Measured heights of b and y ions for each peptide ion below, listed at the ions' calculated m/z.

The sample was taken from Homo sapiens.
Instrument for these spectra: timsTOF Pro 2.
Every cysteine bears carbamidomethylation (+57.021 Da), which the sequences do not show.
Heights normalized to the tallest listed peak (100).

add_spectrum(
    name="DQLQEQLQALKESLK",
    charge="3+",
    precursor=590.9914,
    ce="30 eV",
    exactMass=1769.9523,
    mz_array=[244.093,347.229,357.177,394.747,458.777,476.271,485.235,515.319,579.348,604.366,614.278,643.869,707.899,712.873,717.451,742.337,756.389,764.441,788.488,855.421,916.546,1029.630,1157.689,1286.731],
    intensity_array=[24,13,19,18,16,16,11,19,16,39,12,46,55,18,11,12,14,100,24,8,17,15,6,1],
    assignment=["b2","y3","b3","y7^2","y8^2","y4","b4","y9^2","y10^2","y5","b5","y11^2","y12^2","b12^2","y6","b6","b13^2","y13^2","y7","b7","y8","y9","y10","y11"]
)

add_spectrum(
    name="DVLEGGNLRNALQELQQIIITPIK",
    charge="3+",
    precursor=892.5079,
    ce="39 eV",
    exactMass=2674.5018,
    mz_array=[215.103,328.187,357.250,457.229,458.297,463.308,514.251,534.775,570.294,571.381,583.879,626.836,684.465,690.865,712.430,755.386,768.972,797.549,798.399,811.928,875.958,925.608,939.562,939.987,996.529,1053.071,1053.126,1053.667,1068.543,1081.636,1110.147,1139.580,1160.137,1166.751,1174.668,1231.210,1252.664,1295.793,1380.723,1509.766,1622.850],
    intensity_array=[44,60,100,34,50,16,49,33,40,88,47,60,29,39,41,55,44,54,40,49,24,22,18,4,56,48,34,41,17,39,36,36,57,39,45,42,43,20,29,36,5],
    assignment=["b2","b3","y3","b4","y4","y8^2","b5","b10^2","b11^2","y5","y10^2","b12^2","y6","b13^2","y12^2","b14^2","y13^2","y7","b8","b15^2","b16^2","y8","y16^2","b17^2","b18^2","b19^2","y18^2","y9","b10","y19^2","y20^2","b11","b21^2","y10","y21^2","y22^2","b12","y11","b13","b14","b15"]
)

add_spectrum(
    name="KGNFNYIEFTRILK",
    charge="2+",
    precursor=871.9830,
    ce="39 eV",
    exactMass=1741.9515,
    mz_array=[300.167,447.235,630.430,724.341,777.498,837.425,906.541,966.468,1019.625,1214.584,1296.731],
    intensity_array=[100,48,37,38,37,45,33,30,61,29,14],
    assignment=["b3","b4","y5","b6","y6","b7","y7","b8","y8","b10","y10"]
)

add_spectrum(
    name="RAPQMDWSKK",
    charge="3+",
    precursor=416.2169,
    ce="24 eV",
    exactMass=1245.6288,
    mz_array=[275.208,325.198,362.240,453.257,510.253,545.771,548.319,584.297,663.346,699.324,794.387,972.436],
    intensity_array=[91,40,87,100,49,51,37,26,77,4,8,10],
    assignment=["y2","b3","y3","b4","y8^2","y9^2","y4","b5","y5","b6","y6","b8"]
)

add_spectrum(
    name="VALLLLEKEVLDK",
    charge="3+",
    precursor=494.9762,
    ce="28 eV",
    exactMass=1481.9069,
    mz_array=[262.140,474.292,487.282,510.365,543.824,600.366,603.335,656.908,692.427,731.430,860.472,973.556,1009.629,1086.641,1199.725],
    intensity_array=[86,32,53,16,76,87,50,68,92,28,60,100,47,57,43],
    assignment=["y2","y4","y8^2","b5","y9^2","y10^2","y5","y11^2","y12^2","y6","y7","y8","b9","y9","y10"]
)

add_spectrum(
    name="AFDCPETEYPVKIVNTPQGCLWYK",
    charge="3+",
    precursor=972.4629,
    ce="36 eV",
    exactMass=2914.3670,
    mz_array=[310.176,334.140,496.255,633.800,683.335,821.313,825.398,826.392,882.419,901.985,932.943,950.356,954.450,1048.038,1051.503,1074.009,1113.419,1152.551,1154.025,1211.609,1266.594,1291.625,1309.541,1349.138,1365.662],
    intensity_array=[71,67,64,16,74,51,51,82,68,48,36,51,74,66,68,70,100,37,64,46,32,33,34,45,47],
    assignment=["y2","b3","y3","y10^2","y11^2","b7","b14^2","y6","b15^2","y15^2","b16^2","b8","y7","y17^2","y8","b19^2","b9","y9","b20^2","y20^2","y10","y21^2","b11","y22^2","y11"]
)